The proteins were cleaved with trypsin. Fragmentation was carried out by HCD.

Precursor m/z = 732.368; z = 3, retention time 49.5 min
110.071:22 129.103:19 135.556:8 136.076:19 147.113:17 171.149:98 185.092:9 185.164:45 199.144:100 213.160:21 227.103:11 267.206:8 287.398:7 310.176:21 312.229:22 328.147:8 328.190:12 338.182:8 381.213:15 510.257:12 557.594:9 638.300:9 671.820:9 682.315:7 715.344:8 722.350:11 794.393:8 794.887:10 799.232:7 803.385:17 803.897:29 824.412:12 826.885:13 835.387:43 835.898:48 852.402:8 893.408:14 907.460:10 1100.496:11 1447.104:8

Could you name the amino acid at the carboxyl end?
K (lysine).

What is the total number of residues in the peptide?
A total of 19 residues.

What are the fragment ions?
mz,ion
147.113,y1
310.176,y2
381.213,y3
510.257,y4
824.412,y7
1100.496,y9
671.820,y11++
722.350,y12++
835.387,y14++
199.144,b2
312.229,b3
129.103,y1-H2O
826.885,y14-NH3++
171.149,a2
185.164,int. VI-CO
213.160,int. VI
227.103,int. PE
136.076,Y immonium

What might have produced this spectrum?
  VVIVDPETNKEM(ox)SVQEAYK, probability 99%

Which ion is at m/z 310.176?
m/z 310.176 corresponds to y2, i.e. the last 2 residues (YK), charge 1+.

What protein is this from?
Desmoplakin (DSP, P15924), residues 2466 to 2484.

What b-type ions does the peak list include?
b2 and b3.